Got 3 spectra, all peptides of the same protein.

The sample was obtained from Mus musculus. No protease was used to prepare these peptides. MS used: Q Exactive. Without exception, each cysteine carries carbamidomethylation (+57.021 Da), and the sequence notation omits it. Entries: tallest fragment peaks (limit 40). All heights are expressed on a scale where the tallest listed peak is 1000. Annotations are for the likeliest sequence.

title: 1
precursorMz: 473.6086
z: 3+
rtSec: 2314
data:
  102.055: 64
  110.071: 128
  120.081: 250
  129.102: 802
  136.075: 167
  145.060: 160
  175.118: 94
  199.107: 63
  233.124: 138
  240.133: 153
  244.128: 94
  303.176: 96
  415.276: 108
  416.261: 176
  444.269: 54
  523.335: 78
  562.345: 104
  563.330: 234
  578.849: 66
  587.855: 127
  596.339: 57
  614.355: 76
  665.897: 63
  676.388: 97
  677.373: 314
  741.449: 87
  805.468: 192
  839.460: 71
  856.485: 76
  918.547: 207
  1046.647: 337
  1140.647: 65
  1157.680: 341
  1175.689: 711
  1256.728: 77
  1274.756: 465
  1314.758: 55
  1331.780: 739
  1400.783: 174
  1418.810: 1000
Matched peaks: 1418.81 [p], 1331.78 [y11], 1175.69 [y9], 1274.76 [y10], 1157.68 [y9-H2O], 1046.65 [y8], 677.37 [y5], 120.08 [immonium F], 563.33 [y4], 918.55 [y7], 805.47 [y6], 416.26 [y3], 145.06 [b2], 303.18 [y2], 175.12 [y1], 244.13 [b3], 856.49 [b8], 614.36 [b6], 839.46 [b8-NH3], 102.06 [immonium E], 596.34 [b6-H2O], 1314.76 [y11-NH3]
Match: SGVEKLKNFLQR, high

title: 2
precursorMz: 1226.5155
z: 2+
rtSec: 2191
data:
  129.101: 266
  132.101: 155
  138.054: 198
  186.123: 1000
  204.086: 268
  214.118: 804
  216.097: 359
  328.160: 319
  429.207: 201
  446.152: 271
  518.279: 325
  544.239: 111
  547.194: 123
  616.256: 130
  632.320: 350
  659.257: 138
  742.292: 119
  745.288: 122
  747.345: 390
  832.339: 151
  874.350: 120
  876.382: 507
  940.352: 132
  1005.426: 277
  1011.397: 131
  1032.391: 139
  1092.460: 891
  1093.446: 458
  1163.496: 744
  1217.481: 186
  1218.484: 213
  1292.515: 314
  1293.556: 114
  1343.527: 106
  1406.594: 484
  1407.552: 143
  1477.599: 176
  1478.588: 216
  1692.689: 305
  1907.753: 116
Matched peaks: 186.12 [a2], 1092.46 [y9], 214.12 [b2], 1163.50 [y10], 876.38 [y7], 1406.59 [y12], 747.35 [y6], 216.10 [int. NT], 632.32 [y5], 518.28 [y4], 328.16 [b3], 1292.52 [y11], 1692.69 [y15], 1005.43 [y8], 429.21 [b4], 1217.48 [p-H2O^2], 1477.60 [y13], 132.10 [y1], 659.26 [b6], 874.35 [b8], 742.29 [b7-H2O], 544.24 [b5], 1343.53 [b13-NH3]
Match: NVNTDDTNTANEASEEDNKEEL, high

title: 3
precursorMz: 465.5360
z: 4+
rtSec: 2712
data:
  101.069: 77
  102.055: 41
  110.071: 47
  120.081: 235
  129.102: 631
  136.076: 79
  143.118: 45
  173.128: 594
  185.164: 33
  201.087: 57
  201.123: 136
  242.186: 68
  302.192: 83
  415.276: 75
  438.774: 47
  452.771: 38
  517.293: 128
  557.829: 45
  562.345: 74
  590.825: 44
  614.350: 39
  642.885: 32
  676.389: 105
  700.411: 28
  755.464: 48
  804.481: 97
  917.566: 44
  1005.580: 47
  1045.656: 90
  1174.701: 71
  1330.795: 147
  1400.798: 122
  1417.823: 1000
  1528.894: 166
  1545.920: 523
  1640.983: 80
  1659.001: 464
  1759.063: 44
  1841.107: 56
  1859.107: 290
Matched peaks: 1417.82 [y12], 173.13 [a2], 1545.92 [y13], 1659.00 [y14], 1859.11 [p], 120.08 [immonium F], 1528.89 [y13-NH3], 1330.80 [y11], 201.12 [b2], 1400.80 [y12-NH3], 676.39 [y5], 804.48 [y6], 1045.66 [y8], 302.19 [y2], 1640.98 [y14-H2O], 101.07 [immonium Q], 415.28 [y3], 562.35 [y4], 1174.70 [y9], 242.19 [int. IK], 917.57 [y7], 102.06 [immonium E], 700.41 [y12-H2O^2]
Match: TVIKSGVEKLKNFLQR-(amid), high

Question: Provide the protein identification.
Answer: Mucin-like protein 2 (Mucl2, P02815).

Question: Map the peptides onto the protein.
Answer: NVNTDDTNTANEASEEDNKEEL (65-86), TVIKSGVEKLKNFLQR (122-137), SGVEKLKNFLQR (126-137).

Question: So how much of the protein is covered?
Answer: Coverage 28% (38/138 residues).